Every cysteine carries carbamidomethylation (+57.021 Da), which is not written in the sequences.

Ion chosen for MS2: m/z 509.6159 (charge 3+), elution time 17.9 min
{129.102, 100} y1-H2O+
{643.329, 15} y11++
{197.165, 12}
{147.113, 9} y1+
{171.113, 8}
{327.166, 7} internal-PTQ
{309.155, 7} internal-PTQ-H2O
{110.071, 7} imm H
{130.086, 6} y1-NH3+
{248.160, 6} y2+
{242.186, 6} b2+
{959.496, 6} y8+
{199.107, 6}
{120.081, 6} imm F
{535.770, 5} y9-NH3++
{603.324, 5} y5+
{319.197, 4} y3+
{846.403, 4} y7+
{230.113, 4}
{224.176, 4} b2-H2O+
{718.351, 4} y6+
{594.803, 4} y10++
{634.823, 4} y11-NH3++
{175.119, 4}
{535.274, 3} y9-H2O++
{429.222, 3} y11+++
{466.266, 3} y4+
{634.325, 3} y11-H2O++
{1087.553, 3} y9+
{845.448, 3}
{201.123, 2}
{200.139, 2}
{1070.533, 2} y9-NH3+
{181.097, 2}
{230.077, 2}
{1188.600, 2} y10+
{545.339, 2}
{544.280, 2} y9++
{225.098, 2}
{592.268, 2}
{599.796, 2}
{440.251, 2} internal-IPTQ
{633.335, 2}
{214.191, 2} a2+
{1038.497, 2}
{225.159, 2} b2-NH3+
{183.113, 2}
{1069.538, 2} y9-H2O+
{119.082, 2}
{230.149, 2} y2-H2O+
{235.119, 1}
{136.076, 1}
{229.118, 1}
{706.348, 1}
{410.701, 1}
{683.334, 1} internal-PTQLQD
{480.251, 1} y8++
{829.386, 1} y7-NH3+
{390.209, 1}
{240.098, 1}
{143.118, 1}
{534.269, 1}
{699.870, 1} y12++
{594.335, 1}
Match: KIPTQLQDHFATK
Est. probability: 99%
PTMs: none; Monoisotopic mass: 1525.8253 Da; Explained intensity: 77%; Bonds covered: 12 of 12; Order taken from the database: none

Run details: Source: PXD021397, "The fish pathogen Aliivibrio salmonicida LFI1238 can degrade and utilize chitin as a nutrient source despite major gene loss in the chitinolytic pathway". Species of origin: Aliivibrio salmonicida LFI1238. Cultures in minimal medium with 1% beta-chitin harvested at mid-exponential phase; supernatant, pellet and chitin-bound fractions; BugBuster lysis, TCA precipitation, short SDS-gel cleanup, in-gel trypsin digestion, C18 ZipTip; label-free LC-MS/MS on Q Exactive. Proteins were digested with trypsin. Setup: Q Exactive, HCD.